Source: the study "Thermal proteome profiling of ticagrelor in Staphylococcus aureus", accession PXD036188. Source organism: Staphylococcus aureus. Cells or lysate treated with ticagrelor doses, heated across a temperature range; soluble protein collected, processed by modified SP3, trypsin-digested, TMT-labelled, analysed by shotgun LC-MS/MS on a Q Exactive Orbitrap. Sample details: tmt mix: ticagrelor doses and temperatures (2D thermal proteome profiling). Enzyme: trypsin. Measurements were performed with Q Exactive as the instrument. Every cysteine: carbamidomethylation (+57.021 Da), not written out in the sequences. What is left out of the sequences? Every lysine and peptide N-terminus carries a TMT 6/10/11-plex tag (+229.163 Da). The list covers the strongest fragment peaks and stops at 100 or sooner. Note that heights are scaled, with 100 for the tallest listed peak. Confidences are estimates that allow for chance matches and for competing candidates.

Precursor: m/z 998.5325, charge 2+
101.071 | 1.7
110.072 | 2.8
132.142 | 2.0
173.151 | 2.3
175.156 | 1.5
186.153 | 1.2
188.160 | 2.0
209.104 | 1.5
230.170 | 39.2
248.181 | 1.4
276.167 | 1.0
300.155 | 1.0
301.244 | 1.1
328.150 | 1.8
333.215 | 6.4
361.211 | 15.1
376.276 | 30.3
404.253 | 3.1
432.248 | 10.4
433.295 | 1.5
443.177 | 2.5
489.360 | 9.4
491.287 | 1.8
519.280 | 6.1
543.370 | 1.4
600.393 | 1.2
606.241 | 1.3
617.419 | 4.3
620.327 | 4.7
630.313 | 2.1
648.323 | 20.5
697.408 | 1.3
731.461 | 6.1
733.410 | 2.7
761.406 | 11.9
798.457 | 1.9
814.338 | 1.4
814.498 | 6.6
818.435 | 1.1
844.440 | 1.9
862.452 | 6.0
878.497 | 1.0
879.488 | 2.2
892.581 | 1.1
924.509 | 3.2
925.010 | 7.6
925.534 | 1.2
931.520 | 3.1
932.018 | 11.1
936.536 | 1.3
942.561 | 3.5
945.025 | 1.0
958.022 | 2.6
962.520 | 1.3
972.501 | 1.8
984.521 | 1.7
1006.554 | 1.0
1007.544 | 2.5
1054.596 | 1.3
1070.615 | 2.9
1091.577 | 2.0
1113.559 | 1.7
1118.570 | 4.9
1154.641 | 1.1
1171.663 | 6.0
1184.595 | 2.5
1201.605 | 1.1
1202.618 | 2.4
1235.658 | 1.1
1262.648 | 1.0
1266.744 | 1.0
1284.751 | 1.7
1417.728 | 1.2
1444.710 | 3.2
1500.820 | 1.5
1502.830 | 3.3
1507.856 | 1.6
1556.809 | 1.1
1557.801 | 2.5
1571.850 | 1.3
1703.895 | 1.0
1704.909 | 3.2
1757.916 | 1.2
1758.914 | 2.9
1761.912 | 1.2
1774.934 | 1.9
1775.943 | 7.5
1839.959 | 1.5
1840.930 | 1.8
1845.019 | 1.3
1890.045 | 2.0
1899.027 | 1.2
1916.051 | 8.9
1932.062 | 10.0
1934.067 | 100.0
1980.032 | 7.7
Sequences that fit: {"MASEITQQM(ox)NQIK": 0.99}
Formula: C78[13C]8H148N20[15N]2O27S2; Calculated mass: 1995.0535 Da; Intensity explained: 47%; Backbone bonds with an ion: 12 of 12; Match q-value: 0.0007; Taxon: Staphylococcus aureus; Observed mass: 1995.050 Da; Order taken from the database: none
Fragment ions: imm Q = 101.071 | tag ion = 230.170 | a1+ = 333.215 | b1+ = 361.211 | y1+ = 376.276 | a2+ = 404.253 | b2+ = 432.248 | y2+ = 489.360 | a3+ = 491.287 | b3+ = 519.280 | y3-NH3+ = 600.393 | y3+ = 617.419 | a4+ = 620.327 | b4-H2O+ = 630.313 | b4+ = 648.323 | y4+ = 731.461 | a5+ = 733.410 | b5+ = 761.406 | y5-CH4SO+ = 814.498 | y12++ = 818.435 | b6-H2O+ = 844.440 | b6+ = 862.452 | y5+ = 878.497 | y6-CH4SO+ = 942.561 | b7-H2O+ = 972.501 | y6+ = 1006.554 | y7-CH4SO+ = 1070.615 | b8+ = 1118.570 | y8-CH4SO+ = 1171.663 | b9-CH4SO+ = 1201.605 | y8+ = 1235.658 | y9-CH4SO+ = 1284.751 | y11-CH4SO+ = 1500.820 | y12-CH4SO+ = 1571.850